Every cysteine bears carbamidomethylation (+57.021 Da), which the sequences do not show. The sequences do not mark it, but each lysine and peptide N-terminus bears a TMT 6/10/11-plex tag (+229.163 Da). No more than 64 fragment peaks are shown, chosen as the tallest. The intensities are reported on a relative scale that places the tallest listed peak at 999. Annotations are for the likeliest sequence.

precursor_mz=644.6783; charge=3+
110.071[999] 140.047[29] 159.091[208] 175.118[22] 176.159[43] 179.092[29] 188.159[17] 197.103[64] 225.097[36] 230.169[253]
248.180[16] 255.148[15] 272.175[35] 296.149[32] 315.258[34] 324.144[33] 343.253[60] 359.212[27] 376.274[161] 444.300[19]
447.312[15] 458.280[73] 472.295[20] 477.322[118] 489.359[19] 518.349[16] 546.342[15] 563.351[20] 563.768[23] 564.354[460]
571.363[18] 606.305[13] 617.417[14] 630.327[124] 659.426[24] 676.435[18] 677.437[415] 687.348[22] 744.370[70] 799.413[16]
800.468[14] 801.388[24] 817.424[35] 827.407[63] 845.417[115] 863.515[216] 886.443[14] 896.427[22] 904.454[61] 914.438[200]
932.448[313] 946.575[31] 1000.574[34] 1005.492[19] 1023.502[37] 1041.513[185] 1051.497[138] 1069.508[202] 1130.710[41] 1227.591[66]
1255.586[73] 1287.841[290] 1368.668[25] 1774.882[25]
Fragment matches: {"y1 +K": 376.274, "y2 +T": 477.322, "y3 +S": 564.354, "y4 +L": 677.437, "y5 +W": 863.515, "y6 +H": 1000.574, "b1 +L": 343.253, "b2 +D": 458.280, "b4 +GD": 630.327, "b5 +G": 687.348, "b6 +G": 744.370, "b7 +T": 845.417, "b8 +S": 932.448, "b9 +H": 1069.508, "b10 +W": 1255.586, "b11 +L": 1368.668, "y3-H2O": 546.342, "y4-H2O": 659.426, "b7-H2O": 827.407, "b8-H2O": 914.438, "b9-H2O": 1051.497, "a1": 315.258, "a7": 817.424, "a8": 904.454, "a9": 1041.513, "a10": 1227.591, "int(SH-CO)": 197.103, "int(SH)": 225.097, "int(HW-CO)": 296.149, "int(HW)": 324.144, "imm. H": 110.071, "imm. W": 159.091, "intact tag": 230.169}
Plausible peptides:
* LDGDGGTSHWLSTK, 0.99
Chemical formula: C79[13C]8H136N20[15N]2O27
Monoisotopic mass: 1931.0154 Da
Mass error: -1.2 ppm
Bond coverage: 12 of 13
Source protein: Uncharacterized protein (NEMVEDRAFT_v1g241554, A7RYG1)
Residues: 444-457
Neutral mass: 1931.013 Da
Order not shown by the fragments: G3-D4

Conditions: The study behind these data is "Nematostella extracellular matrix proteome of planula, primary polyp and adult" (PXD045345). Sample organism: Nematostella vectensis. Sample details: material: decellularized mesoglea (extracellular matrix). Protease for the digest: trypsin. Spectrometer: Q Exactive.